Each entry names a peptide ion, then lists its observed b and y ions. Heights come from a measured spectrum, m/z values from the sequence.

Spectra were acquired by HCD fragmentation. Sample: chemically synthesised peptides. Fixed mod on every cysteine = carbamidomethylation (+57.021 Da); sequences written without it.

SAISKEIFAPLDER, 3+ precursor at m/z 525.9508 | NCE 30
<pre>
159.0764/11 "b2"
175.1190/5 "y1"
272.1605/3 "b3"
304.1616/33 "y2"
315.1663/70 "y5^2"
350.6848/7 "y6^2"
359.1925/2 "b4"
365.2107/1 "b7^2"
419.1885/14 "y3"
438.7449/1 "b8^2"
474.2635/1 "b9^2"
487.2875/2 "b5"
532.2725/17 "y4"
609.3299/4 "y10^2"
616.3301/11 "b6"
629.3253/100 "y5"
652.8459/6 "y11^2"
700.3624/21 "y6"
701.3666/4 "b13^2"
709.3879/8 "y12^2"
729.4141/23 "b7"
744.9065/1 "y13^2"
847.4308/14 "y7"
876.4825/15 "b8"
947.5197/9 "b9"
960.5149/5 "y8"
1089.5575/5 "y9"
</pre>

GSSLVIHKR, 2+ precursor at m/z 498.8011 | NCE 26
<pre>
175.1190/96 "y1"
303.2139/20 "y2"
345.1768/21 "b4"
426.7743/41 "y7^2"
440.2728/36 "y3"
444.2453/28 "b5"
470.2903/39 "y8^2"
553.3569/100 "y4"
652.4253/83 "y5"
694.3882/16 "b7"
822.4832/21 "b8"
</pre>

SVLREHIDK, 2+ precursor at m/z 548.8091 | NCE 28
<pre>
147.1128/42 "y1"
187.1077/10 "b2"
262.1397/69 "y2"
361.7008/16 "b6^2"
375.2238/23 "y3"
418.2429/6 "b7^2"
455.7589/5 "y7^2"
456.2929/4 "b4"
475.7563/100 "b8^2"
505.2931/6 "y8^2"
512.2827/8 "y4"
585.3355/15 "b5"
722.3944/59 "b6"
797.4265/6 "y6"
835.4785/65 "b7"
910.5105/16 "y7"
950.5054/58 "b8"
</pre>

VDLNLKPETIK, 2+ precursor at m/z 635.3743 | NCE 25
<pre>
147.1128/17 "y1"
215.1026/9 "b2"
260.1969/5 "y2"
328.1867/6 "b3"
361.2445/6 "y3"
414.7631/1 "y7^2"
442.2296/13 "b4"
471.7846/15 "y8^2"
490.2871/1 "y4"
505.7795/1 "b9^2"
528.3266/100 "y9^2"
555.3137/16 "b5"
585.8401/28 "y10^2"
587.3399/39 "y5"
683.4086/4 "b6"
715.4349/25 "y6"
780.4614/1 "b7"
828.5189/12 "y7"
909.5040/4 "b8"
942.5618/12 "y8"
1010.5517/6 "b9"
1055.6459/4 "y9"
1123.6357/9 "b10"
1170.6729/1 "y10"
</pre>

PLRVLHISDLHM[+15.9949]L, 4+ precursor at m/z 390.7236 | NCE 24
<pre>
132.1019/10 "y1"
239.4904/8 "b6^3"
277.1851/1 "b7^3"
279.1373/12 "y2"
290.2025/2 "b5^2"
306.1957/24 "b8^3"
344.5381/12 "b9^3"
358.7319/100 "b6^2"
366.1733/6 "y6^2"
382.2328/1 "b10^3"
415.2740/11 "b7^2"
416.1962/8 "y3"
422.7153/3 "y7^2"
427.9191/41 "b11^3"
450.5835/2 "y11^3"
458.7900/4 "b8^2"
476.9308/21 "b12^3"
488.2781/15 "y12^3"
516.3035/51 "b9^2"
529.2803/8 "y4"
572.8455/33 "b10^2"
579.3977/17 "b5"
641.3749/6 "b11^2"
644.3073/15 "y5"
716.4566/8 "b6"
731.3392/19 "y6"
1144.6837/1 "b10"
</pre>

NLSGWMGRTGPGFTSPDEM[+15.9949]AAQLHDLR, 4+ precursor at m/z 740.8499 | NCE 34
<pre>
175.1190/26 "y1"
228.1343/65 "b2"
270.6481/4 "y4^2"
288.2030/100 "y2"
315.1663/11 "b3"
327.1901/3 "y5^2"
372.1878/3 "b4"
403.2299/21 "y3"
426.7379/6 "y7^2"
462.2565/8 "y8^2"
471.2260/4 "y12^3"
535.7742/4 "y9^2"
540.2889/36 "y4"
558.2671/3 "b5"
600.2955/9 "y10^2"
634.3001/3 "y17^3"
653.3729/28 "y5"
657.8090/6 "y11^2"
689.3076/5 "b6"
706.3354/38 "y12^2"
746.3290/3 "b7"
749.8514/10 "y13^2"
781.4315/32 "y6"
800.3752/4 "y14^2"
852.4686/34 "y7"
911.7551/3 "y25^3"
923.5057/31 "y8"
1060.4993/3 "b10"
1070.5411/7 "y9"
1136.5424/4 "y21^2"
1323.6130/7 "y24^2"
1411.6635/12 "y12"
</pre>

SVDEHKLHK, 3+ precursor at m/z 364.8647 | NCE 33
<pre>
147.1128/100 "y1"
187.1077/58 "b2"
284.1717/80 "y2"
302.1347/7 "b3"
331.7085/74 "y5^2"
396.2298/19 "y6^2"
397.2558/61 "y3"
453.7432/86 "y7^2"
473.7407/4 "b8^2"
503.2774/15 "y8^2"
525.3508/54 "y4"
662.4097/33 "y5"
791.4523/5 "y6"
906.4792/8 "y7"
</pre>

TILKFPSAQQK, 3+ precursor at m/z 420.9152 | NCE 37
<pre>
147.1128/9 "y1"
215.1390/21 "b2"
275.1714/14 "y2"
328.2231/2 "b3"
329.6796/17 "y6^2"
403.2299/7 "y3"
456.3181/1 "b4"
467.2613/3 "y8^2"
474.2671/26 "y4"
561.2991/29 "y5"
603.3865/6 "b5"
658.3519/100 "y6"
805.4203/41 "y7"
933.5153/3 "y8"
</pre>